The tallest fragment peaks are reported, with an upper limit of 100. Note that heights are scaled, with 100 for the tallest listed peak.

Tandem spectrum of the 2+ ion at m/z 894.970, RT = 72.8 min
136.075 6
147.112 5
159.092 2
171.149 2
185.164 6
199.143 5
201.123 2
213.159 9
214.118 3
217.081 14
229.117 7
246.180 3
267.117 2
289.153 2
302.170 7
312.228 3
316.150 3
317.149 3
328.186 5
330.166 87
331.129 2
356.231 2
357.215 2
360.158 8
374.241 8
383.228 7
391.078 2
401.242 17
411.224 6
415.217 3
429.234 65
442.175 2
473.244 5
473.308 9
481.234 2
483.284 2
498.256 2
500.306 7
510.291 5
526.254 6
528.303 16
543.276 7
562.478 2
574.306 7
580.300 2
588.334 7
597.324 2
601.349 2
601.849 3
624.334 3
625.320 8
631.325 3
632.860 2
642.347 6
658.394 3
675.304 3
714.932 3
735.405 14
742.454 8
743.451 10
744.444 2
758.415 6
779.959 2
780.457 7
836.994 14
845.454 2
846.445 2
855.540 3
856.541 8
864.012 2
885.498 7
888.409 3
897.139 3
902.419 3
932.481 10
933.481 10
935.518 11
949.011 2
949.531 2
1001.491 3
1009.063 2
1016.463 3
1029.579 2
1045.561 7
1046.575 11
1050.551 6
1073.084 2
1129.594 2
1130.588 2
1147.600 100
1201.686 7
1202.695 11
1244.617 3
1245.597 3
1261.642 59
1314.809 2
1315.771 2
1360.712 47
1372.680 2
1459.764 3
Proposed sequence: TDLVVNPDSLFDVQVK
Assignment confidence: secure, 99%
Modifications: none
Calculated monoisotopic mass: 1787.9305 Da
Share of listed intensity explained: 70%
Cleavages seen: 13 of 15
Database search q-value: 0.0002
Source protein: Glycogen phosphorylase (glgP, P73511)
Peak identities:
m/z 147.11: y1
m/z 171.15: internal-VV-CO
m/z 185.16: internal-LV-CO
m/z 199.14: internal-VV
m/z 201.12: internal-SL
m/z 213.16: internal-LV
m/z 214.12: internal-VN
m/z 217.08: b2
m/z 229.12: internal-DL
m/z 246.18: y2
m/z 302.17: a3
m/z 312.23: internal-LVV
m/z 316.15: internal-DSL
m/z 328.19: internal-DLV
m/z 330.17: b3
m/z 356.23: y3-H2O
m/z 357.22: y3-NH3
m/z 374.24: y3
m/z 401.24: a4
m/z 411.22: b4-H2O
m/z 429.23: b4
m/z 473.31: y4
m/z 500.31: a5
m/z 510.29: b5-H2O
m/z 528.30: b5
m/z 574.31: y10 2+
m/z 588.33: y5
m/z 624.33: b6-H2O
m/z 625.32: b6-NH3
m/z 631.33: y11 2+
m/z 642.35: b6
m/z 735.41: y6
m/z 935.52: y8
m/z 1050.55: y9
m/z 1129.59: y10-H2O
m/z 1130.59: y10-H2O isotope
m/z 1147.60: y10
m/z 1244.62: y11-NH3
m/z 1261.64: y11
m/z 1360.71: y12
m/z 1459.76: y13

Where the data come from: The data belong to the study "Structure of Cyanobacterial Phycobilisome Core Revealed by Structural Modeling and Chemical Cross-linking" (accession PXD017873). The sample comes from Synechocystis sp. PCC 6803 substr. GT-S. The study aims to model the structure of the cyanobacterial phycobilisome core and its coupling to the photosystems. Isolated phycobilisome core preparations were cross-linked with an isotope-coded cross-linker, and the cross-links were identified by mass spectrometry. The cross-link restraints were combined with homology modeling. Conditions of this sample: treatment: BS3 chemical cross-linking. The protein sample was treated with trypsin for digestion. Instrument = Q Exactive HF.